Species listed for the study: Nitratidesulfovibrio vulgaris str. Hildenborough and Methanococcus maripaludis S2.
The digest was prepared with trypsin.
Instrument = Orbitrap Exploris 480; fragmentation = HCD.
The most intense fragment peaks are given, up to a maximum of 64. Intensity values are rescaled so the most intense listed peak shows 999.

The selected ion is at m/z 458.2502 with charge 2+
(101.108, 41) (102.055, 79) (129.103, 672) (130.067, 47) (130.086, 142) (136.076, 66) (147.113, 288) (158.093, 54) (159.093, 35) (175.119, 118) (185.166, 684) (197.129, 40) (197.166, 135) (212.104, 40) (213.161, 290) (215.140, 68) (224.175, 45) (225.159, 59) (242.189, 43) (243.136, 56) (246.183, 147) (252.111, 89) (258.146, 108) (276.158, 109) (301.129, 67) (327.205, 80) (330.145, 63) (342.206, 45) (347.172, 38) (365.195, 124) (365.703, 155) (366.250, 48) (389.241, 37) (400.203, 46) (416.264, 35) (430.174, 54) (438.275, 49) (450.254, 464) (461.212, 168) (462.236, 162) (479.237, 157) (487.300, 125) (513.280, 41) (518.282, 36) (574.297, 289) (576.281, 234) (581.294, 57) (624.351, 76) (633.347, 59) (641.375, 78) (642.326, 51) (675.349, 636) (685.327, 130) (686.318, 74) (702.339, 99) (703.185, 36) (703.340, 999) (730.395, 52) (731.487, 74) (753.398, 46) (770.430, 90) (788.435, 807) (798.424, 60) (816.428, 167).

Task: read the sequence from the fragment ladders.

The precursor appears at m/z 458.2502 with charge 2+; its neutral mass is 914.486 Da.

y ladder from the C-terminus, baseline water + proton = 19.018:
y1 175.119: +156.101 = R
y3 347.172: +172.053 = tentatively D + G, order unknown
y4 461.212: +114.040 = N
y5 574.297: +113.085 = L/I
y6 703.340: +129.043 = E
y7 816.428: +113.088 = L/I
Mass difference, last y ion to MH+: 99.07 = V

b ions read from the N-terminal end; the starting point is a proton (1.007):
b2 213.161: +212.154 = tentatively L/I + V, order unknown
b3 342.206: +129.045 = E

That gives VLELN(172.053 Da)R; these steps do not settle the rest. Each L may be isoleucine.

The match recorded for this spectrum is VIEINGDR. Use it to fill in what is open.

Gap 172.053 -> GD (172.048)
Total: 914.482 Da calculated, 914.486 Da from the precursor.

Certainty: near certain
Ion assignments:
102.06 imm(E)
158.09 y1-NH3
175.12 y1
185.17 a2
213.16 b2
330.15 y3-NH3
342.21 b3
347.17 y3
400.20 y7-NH3++
461.21 y4
574.30 y5
685.33 y6-H2O
686.32 y6-NH3
703.34 y6
816.43 y7
Apparently also in the isolation window: KLVNWEK [z=2] - y1 147.11, b2 242.19, y2 276.16, y3 462.24, y4 576.28, b5 641.38, y5 675.35, y6 788.44